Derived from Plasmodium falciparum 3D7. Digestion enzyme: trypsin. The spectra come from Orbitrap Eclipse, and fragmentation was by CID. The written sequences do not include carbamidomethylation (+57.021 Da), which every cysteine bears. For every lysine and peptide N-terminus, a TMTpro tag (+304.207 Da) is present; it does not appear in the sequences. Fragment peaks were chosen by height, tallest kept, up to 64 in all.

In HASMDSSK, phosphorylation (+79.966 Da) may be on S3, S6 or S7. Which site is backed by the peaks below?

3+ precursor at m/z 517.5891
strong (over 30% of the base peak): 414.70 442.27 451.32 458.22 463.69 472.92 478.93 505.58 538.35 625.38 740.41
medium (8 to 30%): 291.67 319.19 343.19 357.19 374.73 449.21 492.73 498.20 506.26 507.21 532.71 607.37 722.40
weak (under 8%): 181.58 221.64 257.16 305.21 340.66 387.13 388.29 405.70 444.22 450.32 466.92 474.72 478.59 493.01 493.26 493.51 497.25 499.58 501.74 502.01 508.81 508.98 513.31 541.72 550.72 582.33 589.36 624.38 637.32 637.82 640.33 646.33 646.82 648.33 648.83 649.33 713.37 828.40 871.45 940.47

The site turns out to be S3: HAS[Phospho]MDSSK. What is seen for b5(2+) at 463.69, y3 at 625.38 and y4 at 740.41 fits S3 and does not fit S6. Ion evidence (b5(2+) at 463.69, y2 at 538.35 and y3 at 625.38) fits S3, not S7.

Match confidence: 99%
Peaks accounted for: b1(2+) (221.64), b2(2+) (257.16), b3-H3PO4(2+) (291.67), tag ion (305.21), b3(2+) (340.66), b4-H3PO4(2+) (357.19), b5-H3PO4(2+) (414.70), b1 (442.27), y1 (451.32), b6-H3PO4(2+) (458.22), b5(2+) (463.69), b6-H2O(2+) (498.20), b7-H3PO4(2+) (501.74), y7-H3PO4(2+) (506.26), b6(2+) (507.21), b2 (513.31), y2 (538.35), b7-H2O(2+) (541.72), b7(2+) (550.72), b3-H3PO4 (582.33), y3-H2O (607.37), y3 (625.38), b4-H3PO4 (713.37), y4-H2O (722.40), y4 (740.41), b5-H3PO4 (828.40), y5 (871.45), y6-H3PO4 (940.47)